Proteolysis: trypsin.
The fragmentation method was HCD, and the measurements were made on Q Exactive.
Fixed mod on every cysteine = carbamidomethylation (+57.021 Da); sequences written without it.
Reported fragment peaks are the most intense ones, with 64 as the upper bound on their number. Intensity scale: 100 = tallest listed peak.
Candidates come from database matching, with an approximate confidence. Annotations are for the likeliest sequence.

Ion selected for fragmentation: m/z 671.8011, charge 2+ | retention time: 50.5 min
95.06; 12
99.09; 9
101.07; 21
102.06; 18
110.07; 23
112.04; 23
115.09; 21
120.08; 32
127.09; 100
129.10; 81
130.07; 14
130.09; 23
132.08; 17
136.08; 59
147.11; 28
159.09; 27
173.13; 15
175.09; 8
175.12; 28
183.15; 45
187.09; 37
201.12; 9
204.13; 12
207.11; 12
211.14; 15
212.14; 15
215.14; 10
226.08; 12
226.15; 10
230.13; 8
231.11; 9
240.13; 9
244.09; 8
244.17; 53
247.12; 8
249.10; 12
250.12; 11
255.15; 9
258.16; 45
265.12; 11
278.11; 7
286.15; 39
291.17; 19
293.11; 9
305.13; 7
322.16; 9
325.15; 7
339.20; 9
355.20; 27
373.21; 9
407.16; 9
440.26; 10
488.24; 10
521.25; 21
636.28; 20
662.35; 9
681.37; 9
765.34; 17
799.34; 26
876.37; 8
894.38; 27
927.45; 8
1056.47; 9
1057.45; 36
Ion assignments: 147.11 [y1]; 244.17 [y2]; 373.21 [y3]; 488.24 [y4]; 765.34 [y6]; 894.38 [y7]; 1057.45 [y8]; 286.15 [b2]; 129.10 [y1-H2O]; 130.09 [y1-NH3]; 226.15 [y2-H2O]; 355.20 [y3-H2O]; 876.37 [y7-H2O]; 258.16 [a2]; 407.16 [int. YEN]; 102.06 [imm(E)]; 136.08 [imm(Y)]; 159.09 [imm(W)]
Shortlist:
1) VWYENYDEPK (firm)
Cleavages seen: 7 of 9 | Measured neutral mass: 1341.588 Da | Order not shown by the fragments: V1-W2, N5-Y6